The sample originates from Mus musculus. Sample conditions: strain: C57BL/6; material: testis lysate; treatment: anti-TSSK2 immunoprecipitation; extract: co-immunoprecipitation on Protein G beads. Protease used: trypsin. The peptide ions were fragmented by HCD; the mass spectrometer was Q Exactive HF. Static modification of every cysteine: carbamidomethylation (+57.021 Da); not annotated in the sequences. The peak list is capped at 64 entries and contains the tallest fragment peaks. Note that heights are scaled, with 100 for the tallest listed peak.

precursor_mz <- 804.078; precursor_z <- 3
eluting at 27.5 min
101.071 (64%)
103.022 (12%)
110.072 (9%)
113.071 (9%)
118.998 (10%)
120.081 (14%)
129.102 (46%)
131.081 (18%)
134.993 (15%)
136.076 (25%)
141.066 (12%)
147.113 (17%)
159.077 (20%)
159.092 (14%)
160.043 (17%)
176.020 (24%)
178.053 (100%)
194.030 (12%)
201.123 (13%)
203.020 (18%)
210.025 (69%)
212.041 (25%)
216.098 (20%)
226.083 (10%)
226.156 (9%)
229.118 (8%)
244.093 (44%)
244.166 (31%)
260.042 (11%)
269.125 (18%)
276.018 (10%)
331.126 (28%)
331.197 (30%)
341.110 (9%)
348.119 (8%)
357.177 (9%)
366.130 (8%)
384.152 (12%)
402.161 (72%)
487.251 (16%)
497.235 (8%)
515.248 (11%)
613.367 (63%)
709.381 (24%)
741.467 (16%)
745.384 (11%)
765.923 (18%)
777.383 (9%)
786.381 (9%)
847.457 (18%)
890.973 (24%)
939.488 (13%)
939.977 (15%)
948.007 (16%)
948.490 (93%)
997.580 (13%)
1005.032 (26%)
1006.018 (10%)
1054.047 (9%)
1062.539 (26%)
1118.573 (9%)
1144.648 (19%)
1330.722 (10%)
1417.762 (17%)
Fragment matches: y(1) at 147.11 | y(2) at 244.17 | y(3) at 331.20 | y(6) at 613.37 | y(7) at 741.47 | y(9) at 997.58 | y(10) at 1144.65 | y(11) at 1330.72 | y(12) at 1417.76 | y(12)^2+ at 709.38 | y(13)^2+ at 765.92 | y(14)^2+ at 847.46 | y(15)^2+ at 890.97 | y(16)^2+ at 948.49 | y(17)^2+ at 1005.03 | y(18)^2+ at 1062.54 | b(2) at 159.08 | b(4) at 402.16 | b(5) at 515.25 | y(1)-H2O at 129.10 | y(2)-H2O at 226.16 | y(16)-H2O^2+ at 939.49 | y(16)-NH3^2+ at 939.98 | b(2)-H2O at 141.07 | b(3)-H2O at 269.13 | b(4)-H2O at 384.15 | b(5)-H2O at 497.24 | a(2) at 131.08 | a(5) at 487.25 | int LS at 201.12 | int SQ at 216.10 | int DI at 229.12 | int QD at 244.09 | int SQD at 331.13 | int N(+0.98)SY-H2O at 348.12 | int QDI at 357.18 | int N(+0.98)SY at 366.13 | imm(Q) at 101.07 | imm(F) at 120.08 | imm(Y) at 136.08 | imm(W) at 159.09
Rank 1: ASQDIN(+0.98)SYLSWFQQKPGKSPK
Match probability: 0.95
Next best: ASQDINSYLSWFQQKPGKSPK as its M+1 isotope - 0.05
The extra dalton could be deamidation or an isotope peak.
Formula: C109H164N28O34
Calculated mass: 2409.1965 Da
Intensity explained: 69%
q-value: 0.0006
Residues whose order the peaks leave open: A1-S2, P16-K18